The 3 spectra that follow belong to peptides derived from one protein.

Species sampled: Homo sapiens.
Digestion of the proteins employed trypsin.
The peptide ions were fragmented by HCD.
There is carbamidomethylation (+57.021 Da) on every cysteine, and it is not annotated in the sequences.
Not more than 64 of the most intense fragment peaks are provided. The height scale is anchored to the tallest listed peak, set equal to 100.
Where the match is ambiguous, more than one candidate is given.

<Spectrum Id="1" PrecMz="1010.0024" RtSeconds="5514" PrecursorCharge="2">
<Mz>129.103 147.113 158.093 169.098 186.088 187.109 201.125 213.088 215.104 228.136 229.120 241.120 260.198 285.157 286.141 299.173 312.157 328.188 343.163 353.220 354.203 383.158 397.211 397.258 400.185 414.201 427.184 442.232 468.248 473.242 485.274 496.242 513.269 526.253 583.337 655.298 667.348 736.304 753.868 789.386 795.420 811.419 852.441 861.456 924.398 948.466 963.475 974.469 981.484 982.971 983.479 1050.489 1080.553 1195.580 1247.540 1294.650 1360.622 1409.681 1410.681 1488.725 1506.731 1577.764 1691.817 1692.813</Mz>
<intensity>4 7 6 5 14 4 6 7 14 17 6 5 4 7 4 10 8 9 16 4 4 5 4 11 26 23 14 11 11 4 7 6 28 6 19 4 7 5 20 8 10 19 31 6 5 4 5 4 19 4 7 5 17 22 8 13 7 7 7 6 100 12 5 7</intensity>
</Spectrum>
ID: VDINAPDVDVQ[Deamidated]GPDWHLK (0.99)
Fragment matches:
y1-18	129.103
y1	147.113
internal NA-28	158.093
internal AP	169.098
internal NA	186.088
a2	187.109
internal DI-28	201.125
internal PD	213.088
b2	215.104
internal IN	228.136
internal DI	229.120
y2	260.198
internal VQ[Deamidated]G	286.141
internal INA	299.173
internal PDV	312.157
b3	328.188
internal DIN	343.163
y3	397.258
internal DINA	414.201
internal PDVD	427.184
b4	442.232
a5	485.274
b5-17	496.242
b5	513.269
internal PDVDV	526.253
y4	583.337
internal PDVDVQ[Deamidated]	655.298
y13^2+	753.868
y14^2+	789.386
y6	795.420
y7	852.441
y8-18	963.475
y8	981.484
y9	1080.553
y10	1195.580
y11	1294.650
y12	1409.681
y12 iso1	1410.681
y13-18	1488.725
y13	1506.731
y14	1577.764
y15	1691.817
y15 iso1	1692.813

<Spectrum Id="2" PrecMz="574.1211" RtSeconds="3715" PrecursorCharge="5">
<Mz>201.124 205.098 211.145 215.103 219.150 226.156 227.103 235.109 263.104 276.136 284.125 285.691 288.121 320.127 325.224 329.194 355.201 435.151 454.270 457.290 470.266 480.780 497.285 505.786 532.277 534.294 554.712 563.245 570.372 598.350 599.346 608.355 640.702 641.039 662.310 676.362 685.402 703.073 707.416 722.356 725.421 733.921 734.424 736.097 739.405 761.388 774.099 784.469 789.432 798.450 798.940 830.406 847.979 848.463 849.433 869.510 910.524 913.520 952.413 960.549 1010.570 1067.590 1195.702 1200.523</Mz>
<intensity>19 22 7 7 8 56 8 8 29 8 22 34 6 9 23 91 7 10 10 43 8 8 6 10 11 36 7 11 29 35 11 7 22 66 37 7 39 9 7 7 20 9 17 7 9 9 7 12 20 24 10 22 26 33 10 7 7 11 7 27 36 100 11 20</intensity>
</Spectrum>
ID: VKGDFDVSVPKVEGTLKGPEVDLKGPR (0.99)
Fragment matches:
b2-17	211.145
internal DV	215.103
internal PK	226.156
internal PE	227.103
internal DF-28	235.109
internal DF	263.104
internal GPE	284.125
y5^2+	285.691
internal EGT	288.121
internal GDF	320.127
internal VPK	325.224
y3	329.194
internal GDFD	435.151
internal PKVE	454.270
y4	457.290
y9^2+	505.786
y10^2+	534.294
y5	570.372
y11^2+	598.350
y17^3+	608.355
y18^3+	640.702
b6	662.310
y6	685.402
y14-17^2+	725.421
y14^2+	733.921
b7	761.388
y22^3+	774.099
y7	784.469
y15-18^2+	789.432
y15^2+	798.450
b8-18	830.406
y16^2+	847.979
y8	913.520
y18^2+	960.549
y9	1010.570
y10	1067.590
y11	1195.702

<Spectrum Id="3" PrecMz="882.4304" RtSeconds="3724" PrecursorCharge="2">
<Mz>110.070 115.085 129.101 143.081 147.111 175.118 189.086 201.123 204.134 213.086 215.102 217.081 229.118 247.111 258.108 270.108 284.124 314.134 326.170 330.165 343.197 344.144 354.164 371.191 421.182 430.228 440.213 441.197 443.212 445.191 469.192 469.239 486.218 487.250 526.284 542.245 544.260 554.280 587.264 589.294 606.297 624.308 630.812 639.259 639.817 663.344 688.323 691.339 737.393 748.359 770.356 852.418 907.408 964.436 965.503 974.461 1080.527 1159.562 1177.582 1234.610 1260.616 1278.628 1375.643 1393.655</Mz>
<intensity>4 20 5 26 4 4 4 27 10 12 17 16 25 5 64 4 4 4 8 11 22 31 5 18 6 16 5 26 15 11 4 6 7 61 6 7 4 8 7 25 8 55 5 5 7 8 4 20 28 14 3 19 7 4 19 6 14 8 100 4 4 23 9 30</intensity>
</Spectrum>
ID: [Carbamyl]-VDIDTPDIDIHGPEGK (0.99)
Fragment matches:
imm(H)	110.070
a1	115.085
y1-18	129.101
b1	143.081
y1	147.111
internal DT-28	189.086
internal DI-28	201.123
y2	204.134
internal PD	213.086
internal DT	217.081
internal DI	229.118
b2	258.108
internal GPE	284.124
internal DTP	314.134
internal PDI	326.170
internal IDT	330.165
a3	343.197
internal DID	344.144
b3	371.191
internal HGPE	421.182
y4	430.228
internal PDID	441.197
internal DIDT	445.191
y5-18	469.239
b4	486.218
y5	487.250
internal PDIDI	554.280
b5	587.264
y11^2+	589.294
y6-18	606.297
y6	624.308
y12-18^2+	630.812
y12^2+	639.817
y13-18^2+	688.323
internal PDIDIH	691.339
y7	737.393
y8	852.418
y9	965.503
y10	1080.527
y11-18	1159.562
y11	1177.582
y12-18	1260.616
y12	1278.628
y13-18	1375.643
y13	1393.655

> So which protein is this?
Neuroblast differentiation-associated protein AHNAK (AHNAK, Q09666).